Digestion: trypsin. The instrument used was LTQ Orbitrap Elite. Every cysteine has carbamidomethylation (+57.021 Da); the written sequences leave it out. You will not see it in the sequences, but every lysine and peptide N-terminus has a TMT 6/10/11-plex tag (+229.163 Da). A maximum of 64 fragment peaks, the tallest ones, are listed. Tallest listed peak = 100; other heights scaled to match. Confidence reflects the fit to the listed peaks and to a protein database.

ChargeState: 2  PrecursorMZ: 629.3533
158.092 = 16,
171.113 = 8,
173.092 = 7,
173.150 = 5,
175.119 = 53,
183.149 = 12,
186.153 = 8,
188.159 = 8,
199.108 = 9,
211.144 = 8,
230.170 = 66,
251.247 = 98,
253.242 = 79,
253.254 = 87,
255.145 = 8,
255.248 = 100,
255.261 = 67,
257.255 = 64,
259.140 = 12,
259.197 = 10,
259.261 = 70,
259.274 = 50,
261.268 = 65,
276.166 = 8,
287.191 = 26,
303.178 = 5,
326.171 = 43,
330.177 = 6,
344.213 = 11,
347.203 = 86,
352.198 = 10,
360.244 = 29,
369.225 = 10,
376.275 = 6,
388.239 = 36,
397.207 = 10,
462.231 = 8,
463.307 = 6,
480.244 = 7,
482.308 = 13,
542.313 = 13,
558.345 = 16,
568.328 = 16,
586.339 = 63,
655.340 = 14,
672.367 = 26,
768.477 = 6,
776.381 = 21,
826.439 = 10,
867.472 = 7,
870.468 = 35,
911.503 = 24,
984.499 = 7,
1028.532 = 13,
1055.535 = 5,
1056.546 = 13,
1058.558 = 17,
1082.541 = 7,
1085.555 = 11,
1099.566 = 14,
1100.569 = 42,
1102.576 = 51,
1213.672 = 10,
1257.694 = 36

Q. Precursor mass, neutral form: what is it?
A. Neutral mass = 2 × (m/z − 1.00728) = 1256.692 Da.

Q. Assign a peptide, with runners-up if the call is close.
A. GTPTPLDATR (confidence 99%)

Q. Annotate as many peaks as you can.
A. {"y1-NH3": 158.092, "y1": 175.119, "intact tag": 230.170, "y2-NH3": 259.140, "a1": 259.197, "y2": 276.166, "b1": 287.191, "internal PLD": 326.171, "y3-NH3": 330.177, "y3": 347.203, "a2": 360.244, "b2": 388.239, "internal TPTP": 397.207, "y4": 462.231, "a4": 558.345, "b4-H2O": 568.328, "b4": 586.339, "y6-NH3": 655.340, "y6": 672.367, "y8": 870.468, "b7": 911.503, "precursor": 1257.694}

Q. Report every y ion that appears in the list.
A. y1, y2, y3, y4, y6 and y8.

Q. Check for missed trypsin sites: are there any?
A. None present.